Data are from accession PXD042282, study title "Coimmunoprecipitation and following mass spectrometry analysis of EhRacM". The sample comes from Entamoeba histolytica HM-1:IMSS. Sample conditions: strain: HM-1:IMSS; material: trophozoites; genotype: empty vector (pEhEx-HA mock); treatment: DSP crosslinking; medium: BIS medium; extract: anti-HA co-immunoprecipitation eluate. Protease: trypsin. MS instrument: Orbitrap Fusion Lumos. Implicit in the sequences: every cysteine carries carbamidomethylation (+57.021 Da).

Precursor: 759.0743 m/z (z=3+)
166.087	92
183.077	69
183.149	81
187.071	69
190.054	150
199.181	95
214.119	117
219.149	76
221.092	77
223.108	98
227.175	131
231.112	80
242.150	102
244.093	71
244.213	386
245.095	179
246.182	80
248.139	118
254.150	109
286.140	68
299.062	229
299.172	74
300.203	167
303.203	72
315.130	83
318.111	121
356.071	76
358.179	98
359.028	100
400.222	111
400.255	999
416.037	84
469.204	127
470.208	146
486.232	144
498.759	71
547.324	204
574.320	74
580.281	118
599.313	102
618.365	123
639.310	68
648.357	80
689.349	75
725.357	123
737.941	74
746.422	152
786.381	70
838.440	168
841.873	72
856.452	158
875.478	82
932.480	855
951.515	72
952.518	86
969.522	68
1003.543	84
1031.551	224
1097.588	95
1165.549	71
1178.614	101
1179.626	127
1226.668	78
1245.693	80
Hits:
1. AAASNAIGSLIQFVGEQAFPGVK [0.99]
Modifications: none
Formula: C103H163N27O31
Monoisotopic mass: 2274.2008 Da
Matched intensity: 59%
Cleavages seen: 14 of 22
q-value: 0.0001
Protein match: HEAT repeat domain containing protein (EHI_078260, C4M541)
Position in protein: 1236-1258
Precursor neutral mass: 2274.201 Da
Order taken from the database: S4-A6, G8-L10, G15-E16, V22-K23
Fragment assignments: y4+ = 400.26, y9+ = 932.48, y10+ = 1031.55, y5+ = 547.32, b10-H2O+ = 838.44, b10+ = 856.45, y7+ = 746.42, b6+ = 486.23, internal LI = 227.18, y11+ iso1 = 1179.63, b6-NH3+ = 469.20, b9-H2O+ = 725.36, y6+ = 618.37, b3+ = 214.12, internal PGV = 254.15, b7+ = 599.31, internal IQ = 242.15, y11+ = 1178.61, b12+ = 1097.59, internal LI-CO = 199.18, b11-NH3+ = 952.52, internal GEQ = 315.13, y2+ = 246.18, b13-H2O+ = 1226.67, internal NAI = 299.17, y3+ = 303.20, b11-H2O+ = 951.52, internal GE = 187.07, internal VGE = 286.14, b8-NH3+ = 639.31, b11+ = 969.52